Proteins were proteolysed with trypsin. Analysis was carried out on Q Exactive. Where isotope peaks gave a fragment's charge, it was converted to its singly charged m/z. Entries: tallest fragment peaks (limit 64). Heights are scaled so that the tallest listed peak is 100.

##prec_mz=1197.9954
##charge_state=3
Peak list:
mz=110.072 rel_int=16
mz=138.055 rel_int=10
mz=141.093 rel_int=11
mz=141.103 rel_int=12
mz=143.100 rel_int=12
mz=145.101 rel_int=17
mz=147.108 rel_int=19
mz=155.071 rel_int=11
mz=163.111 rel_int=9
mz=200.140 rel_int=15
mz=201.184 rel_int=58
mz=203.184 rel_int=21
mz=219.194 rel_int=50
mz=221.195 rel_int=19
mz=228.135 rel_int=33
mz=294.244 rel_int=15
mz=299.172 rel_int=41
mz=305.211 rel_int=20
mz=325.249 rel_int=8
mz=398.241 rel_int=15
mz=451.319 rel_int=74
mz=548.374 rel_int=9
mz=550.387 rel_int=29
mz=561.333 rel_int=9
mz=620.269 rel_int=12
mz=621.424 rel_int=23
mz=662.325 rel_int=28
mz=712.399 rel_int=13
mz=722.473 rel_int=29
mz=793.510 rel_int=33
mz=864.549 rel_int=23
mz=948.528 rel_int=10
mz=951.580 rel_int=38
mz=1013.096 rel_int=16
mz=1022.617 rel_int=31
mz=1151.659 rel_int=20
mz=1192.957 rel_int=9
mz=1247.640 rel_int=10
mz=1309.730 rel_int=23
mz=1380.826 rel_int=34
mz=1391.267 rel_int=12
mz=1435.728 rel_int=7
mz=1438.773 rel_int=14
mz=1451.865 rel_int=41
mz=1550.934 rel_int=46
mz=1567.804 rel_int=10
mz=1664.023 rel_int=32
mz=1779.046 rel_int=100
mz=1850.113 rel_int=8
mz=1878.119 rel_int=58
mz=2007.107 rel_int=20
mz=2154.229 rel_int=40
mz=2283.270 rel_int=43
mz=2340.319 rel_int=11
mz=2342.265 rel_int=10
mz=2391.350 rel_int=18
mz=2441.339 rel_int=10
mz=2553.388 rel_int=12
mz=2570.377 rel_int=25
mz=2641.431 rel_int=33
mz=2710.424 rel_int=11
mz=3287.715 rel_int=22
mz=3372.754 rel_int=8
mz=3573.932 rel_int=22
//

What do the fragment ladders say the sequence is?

From precursor m/z 1197.9954 and charge 3+, the neutral mass comes to 3590.964 Da.

y series, C-terminal residue first, counted from water plus a proton (19.018):
y1 451.319: +432.301 = K(+304.21)
y2 550.387: +99.068 = V
y3 621.424: +71.037 = A
y4 722.473: +101.049 = T
y5 793.510: +71.037 = A
y6 864.549: +71.039 = A
y7 951.580: +87.031 = S
y8 1022.617: +71.037 = A
y9 1151.659: +129.042 = E
y11 1309.730: +158.071 = a gap that fits A + S, or G + T (order open)
y12 1438.773: +129.043 = E
y13 1567.804: +129.031 = E
Between the last y ion and the whole peptide (MH+): 2024.17 = unidentified residues

b series, reading in from the N-terminus, initial value a proton (1.007):
b2 228.135: +227.128 = a gap that fits A + R, or L/I + N, or Q + V (order open)
b3 299.172: +71.037 = A
b4 398.241: +99.069 = V
b? 712.399: +314.158 = unidentified residues
b? 948.528: +236.129 = a gap that fits H + V (order open)
b? 1380.826: +432.298 = K(+304.21)
b? 1451.865: +71.039 = A
b? 1550.934: +99.069 = V
b? 1664.023: +113.089 = L/I
b? 1779.046: +115.023 = D
b? 1878.119: +99.073 = V
b? 2154.229: +276.110 = a gap that fits E + F (order open)
b? 2283.270: +129.041 = E
b? 2441.339: +158.069 = a gap that fits A + S, or G + T (order open)
b? 2570.377: +129.038 = E
b? 2641.431: +71.054 = A

Given the precursor mass, the b ion at 1878.119 and the y ion at 1567.804 break bonds that are 147.06 apart: F

From these steps alone: [227.128]AV[314.158][236.129]K(itraq8)AVLDVFEE[158.069]EASAATAVK(itraq8). L is written for L/I.

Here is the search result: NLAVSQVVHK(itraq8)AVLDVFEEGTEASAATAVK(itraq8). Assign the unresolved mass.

227.128: NL, 227.127 by calculation
314.158: SQV, 314.159 by calculation
236.129: VH, 236.127 by calculation
158.069: GT, 158.069 by calculation
Its calculated mass is 3590.977 Da, and the precursor gives 3590.964.

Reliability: 0.99
Ion assignments: [(110.072, "immonium H"), (200.140, "a2"), (228.135, "b2"), (299.172, "b3"), (305.211, "whole tag"), (398.241, "b4"), (451.319, "y1"), (550.387, "y2"), (621.424, "y3"), (712.399, "b7"), (722.473, "y4"), (793.510, "y5"), (864.549, "y6"), (948.528, "b9"), (951.580, "y7"), (1013.096, "b16²⁺"), (1022.617, "y8"), (1151.659, "y9"), (1309.730, "y11"), (1380.826, "b10"), (1391.267, "y21²⁺"), (1438.773, "y12"), (1451.865, "b11"), (1550.934, "b12"), (1567.804, "y13"), (1664.023, "b13"), (1779.046, "b14"), (1850.113, "a15"), (1878.119, "b15"), (2154.229, "b17"), (2283.270, "b18"), (2441.339, "b20"), (2570.377, "b21"), (2641.431, "b22"), (2710.424, "b23-H2O")]